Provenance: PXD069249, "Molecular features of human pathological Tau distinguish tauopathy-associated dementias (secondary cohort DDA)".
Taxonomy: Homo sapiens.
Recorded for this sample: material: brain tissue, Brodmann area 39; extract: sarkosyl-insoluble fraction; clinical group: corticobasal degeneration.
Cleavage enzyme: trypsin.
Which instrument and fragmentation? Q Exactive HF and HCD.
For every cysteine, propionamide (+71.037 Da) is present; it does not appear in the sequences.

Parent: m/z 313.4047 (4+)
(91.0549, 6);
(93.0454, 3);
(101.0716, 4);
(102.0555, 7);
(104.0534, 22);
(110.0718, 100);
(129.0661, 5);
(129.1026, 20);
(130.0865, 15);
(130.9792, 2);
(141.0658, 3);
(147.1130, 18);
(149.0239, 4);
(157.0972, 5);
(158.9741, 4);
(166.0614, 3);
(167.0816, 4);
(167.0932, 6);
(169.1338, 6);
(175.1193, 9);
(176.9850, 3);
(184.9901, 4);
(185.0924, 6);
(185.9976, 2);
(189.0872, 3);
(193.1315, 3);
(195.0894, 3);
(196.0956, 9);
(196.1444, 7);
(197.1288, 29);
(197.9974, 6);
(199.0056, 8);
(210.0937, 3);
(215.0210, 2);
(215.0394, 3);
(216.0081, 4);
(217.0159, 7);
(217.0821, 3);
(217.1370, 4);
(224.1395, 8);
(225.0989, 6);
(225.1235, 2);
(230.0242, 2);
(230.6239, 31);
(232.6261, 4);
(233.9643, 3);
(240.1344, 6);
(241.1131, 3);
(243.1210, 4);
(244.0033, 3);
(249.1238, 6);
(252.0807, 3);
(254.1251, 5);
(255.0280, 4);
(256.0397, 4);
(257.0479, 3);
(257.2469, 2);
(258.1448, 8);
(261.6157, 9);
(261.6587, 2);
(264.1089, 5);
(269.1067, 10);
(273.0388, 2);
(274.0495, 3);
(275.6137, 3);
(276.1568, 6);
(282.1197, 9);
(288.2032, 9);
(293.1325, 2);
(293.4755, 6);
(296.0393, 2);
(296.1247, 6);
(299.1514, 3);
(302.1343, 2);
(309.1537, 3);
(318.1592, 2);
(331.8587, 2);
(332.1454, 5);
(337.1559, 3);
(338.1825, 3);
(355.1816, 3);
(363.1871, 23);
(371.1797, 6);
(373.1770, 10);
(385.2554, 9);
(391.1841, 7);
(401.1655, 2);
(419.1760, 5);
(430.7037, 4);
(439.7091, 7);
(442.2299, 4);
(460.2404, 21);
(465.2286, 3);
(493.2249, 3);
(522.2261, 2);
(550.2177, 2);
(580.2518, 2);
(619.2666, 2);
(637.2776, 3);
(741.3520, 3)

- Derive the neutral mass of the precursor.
  M = (m/z − 1.00728) × 4 = 1249.590 Da.

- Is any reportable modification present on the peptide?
  No.

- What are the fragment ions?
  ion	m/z
y(1) +K	147.1130
y(2) +E	276.1568
y(3) +S	363.1871
y(4) +P	460.2404
y(4)++	230.6239
y(5)++ +H	299.1514
y(7) +SG	741.3520
y(7)++	371.1797
y(8)++ +H	439.7091
y(8)+++	293.4755
y(9)+++ +M	337.1559
y(1)-H2O	129.1026
y(1)-NH3	130.0865
y(2)-H2O	258.1448
y(4)-H2O	442.2299
y(8)-H2O++	430.7037
b(2)-H2O	224.1395
b(2)-NH3	225.1235
b(3)-H2O	355.1816
b(4)-NH3	493.2249
b(5)-NH3	580.2518
b(6)-NH3	637.2776
a(1)	101.0716
int PS-CO	157.0972
int PS-H2O	167.0816
int GH-CO	167.0932
int PS	185.0924
int SE-CO	189.0872
int GH	195.0894
int SE	217.0821
int HS	225.0989
int MH-CO	241.1131
int HSG-H2O	264.1089
int MH	269.1067
int HSG	282.1197
int HSGH	419.1760
immonium E	102.0555
immonium M	104.0534
immonium H	110.0718

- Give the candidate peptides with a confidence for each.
  QLMHSGHPSEK
Conf.: 0.99

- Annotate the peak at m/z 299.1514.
  m/z 299.1514 = y(5)++; the last 5 residues (HPSEK), charge 2+.

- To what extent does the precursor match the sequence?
  Calculated m/z 313.4041 implies an error of +1.9 ppm.

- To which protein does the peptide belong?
  Spectrin beta chain, non-erythrocytic 1 (SPTBN1, Q01082), residues 914 to 924.